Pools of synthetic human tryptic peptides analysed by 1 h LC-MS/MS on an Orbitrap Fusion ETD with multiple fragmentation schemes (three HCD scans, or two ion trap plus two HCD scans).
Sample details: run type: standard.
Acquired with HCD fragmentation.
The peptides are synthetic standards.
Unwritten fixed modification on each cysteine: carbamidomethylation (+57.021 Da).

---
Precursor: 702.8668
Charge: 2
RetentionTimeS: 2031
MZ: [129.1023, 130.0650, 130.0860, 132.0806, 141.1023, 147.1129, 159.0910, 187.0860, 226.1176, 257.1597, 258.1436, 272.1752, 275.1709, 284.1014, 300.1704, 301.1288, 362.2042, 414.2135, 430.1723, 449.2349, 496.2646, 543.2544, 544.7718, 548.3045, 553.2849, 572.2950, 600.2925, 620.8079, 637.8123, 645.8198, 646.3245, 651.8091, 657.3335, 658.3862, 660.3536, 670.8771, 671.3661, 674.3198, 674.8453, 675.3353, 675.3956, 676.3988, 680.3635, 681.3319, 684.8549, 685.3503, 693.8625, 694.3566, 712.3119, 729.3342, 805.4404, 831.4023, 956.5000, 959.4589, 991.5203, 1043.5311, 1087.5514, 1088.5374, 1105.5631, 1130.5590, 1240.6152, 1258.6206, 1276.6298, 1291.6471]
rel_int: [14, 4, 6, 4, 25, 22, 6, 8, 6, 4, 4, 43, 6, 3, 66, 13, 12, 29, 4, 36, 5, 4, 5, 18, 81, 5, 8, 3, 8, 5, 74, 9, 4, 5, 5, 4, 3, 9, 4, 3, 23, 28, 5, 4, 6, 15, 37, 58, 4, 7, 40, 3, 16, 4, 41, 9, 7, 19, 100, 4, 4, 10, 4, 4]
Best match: LWNWEKVSSQK (0.99)
Calculated monoisotopic mass: 1403.7197 Da
Explained intensity: 84%
Cleavages seen: 10 of 10
Neutral mass: 1403.719 Da
Residues the ladder does not order: none
Explained peaks: 1105.5631 y9 | 553.2849 y9^2+ | 646.3245 y10^2+ | 300.1704 b2 | 694.3566 parent-NH3^2+ | 272.1752 a2 | 991.5203 y8 | 805.4404 y7 | 693.8625 parent-H2O^2+ | 449.2349 y4 | 414.2135 b3 | 676.3988 y6 | 147.1129 y1 | 1088.5374 y9-NH3 | 548.3045 y5 | 956.5000 b7 | 129.1023 y1-H2O | 301.1288 int WN | 362.2042 y3 | 1258.6206 b10 | 1043.5311 b8 | 600.2925 b4 | 637.8123 y10-NH3^2+ | 1087.5514 y9-H2O | 729.3342 b5 | 130.0860 y1-NH3 | 275.1709 y2 | 159.0910 immonium W | 544.7718 y9-NH3^2+ | 572.2950 a4 | 496.2646 y8^2+ | 658.3862 y6-H2O | 430.1723 int NWE | 712.3119 b5-NH3 | 257.1597 y2-H2O | 1130.5590 b9 | 258.1436 y2-NH3 | 1291.6471 y10 | 1240.6152 b10-H2O | 620.8079 b10-H2O^2+